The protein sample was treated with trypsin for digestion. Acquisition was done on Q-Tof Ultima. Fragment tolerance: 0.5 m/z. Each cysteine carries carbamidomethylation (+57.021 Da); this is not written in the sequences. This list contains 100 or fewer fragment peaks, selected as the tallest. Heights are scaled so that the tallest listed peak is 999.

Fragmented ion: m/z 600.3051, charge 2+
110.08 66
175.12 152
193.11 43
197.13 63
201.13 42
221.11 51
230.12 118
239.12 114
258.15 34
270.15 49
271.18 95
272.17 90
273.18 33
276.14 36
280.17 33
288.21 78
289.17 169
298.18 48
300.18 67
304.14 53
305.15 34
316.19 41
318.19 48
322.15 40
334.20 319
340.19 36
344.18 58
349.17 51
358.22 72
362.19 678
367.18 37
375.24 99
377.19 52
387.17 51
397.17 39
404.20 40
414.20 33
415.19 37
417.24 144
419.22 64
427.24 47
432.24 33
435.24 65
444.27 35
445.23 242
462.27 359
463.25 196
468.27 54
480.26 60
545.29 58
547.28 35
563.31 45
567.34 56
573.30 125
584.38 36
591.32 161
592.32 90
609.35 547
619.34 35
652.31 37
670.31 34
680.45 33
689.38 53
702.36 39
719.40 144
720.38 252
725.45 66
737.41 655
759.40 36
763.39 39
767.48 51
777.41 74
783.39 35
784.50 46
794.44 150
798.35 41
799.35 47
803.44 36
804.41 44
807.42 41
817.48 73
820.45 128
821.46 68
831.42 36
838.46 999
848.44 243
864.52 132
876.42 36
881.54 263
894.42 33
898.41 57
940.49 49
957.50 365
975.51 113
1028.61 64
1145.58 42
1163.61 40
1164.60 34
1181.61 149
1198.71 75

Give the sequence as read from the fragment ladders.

Precursor at m/z 600.3051 and 2+, hence neutral mass 1198.596 Da.

The y series goes from the C-terminus, and its starting value is water plus a proton (19.018):
y1 175.12: +156.10 = R
y2 288.21: +113.09 = L/I
y3 375.24: +87.03 = S
y4 462.27: +87.03 = S
y5 609.35: +147.08 = F
y6 737.41: +128.06 = K/Q
y7 838.46: +101.05 = T
y8 975.51: +137.05 = H
Taking the last y ion from MH+ leaves 224.09 = a gap that could be H + S

In the b series, reading runs from the N-terminus and begins at a proton (1.007):
b? 362.19: +361.18 = an unassigned stretch
b? 463.25: +101.06 = T

So far the sequence reads [gap 224.09]HT(K/Q)FSSLR, with masses in place of the unread parts. Any L could be I.

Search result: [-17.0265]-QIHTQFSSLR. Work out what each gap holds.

224.09 = [-17.0265]-QI (calculated 224.116)
Whole peptide: calculated 1198.609 Da, measured 1198.596.

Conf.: secure
Ion assignments: 838.46 y7 | 362.19 b3 | 737.41 y6 | 609.35 y5 | 957.50 y8-H2O | 462.27 y4 | 334.20 a3 | 720.38 b6-H2O or y6-NH3 | 445.23 b4-H2O or y4-NH3 | 463.25 b4 | 175.12 y1 | 719.40 y6-H2O | 820.45 y7-H2O | 573.30 b5-H2O | 975.51 y8 | 375.24 y3 | 271.18 y2-NH3 | 288.21 y2 | 358.22 y3-NH3 | 110.08 H immonium | 435.24 a4 | 197.13 a2 | 344.18 b3-H2O | 563.31 a5 | 807.42 b7-H2O | 444.27 y4-H2O | 894.42 b8-H2O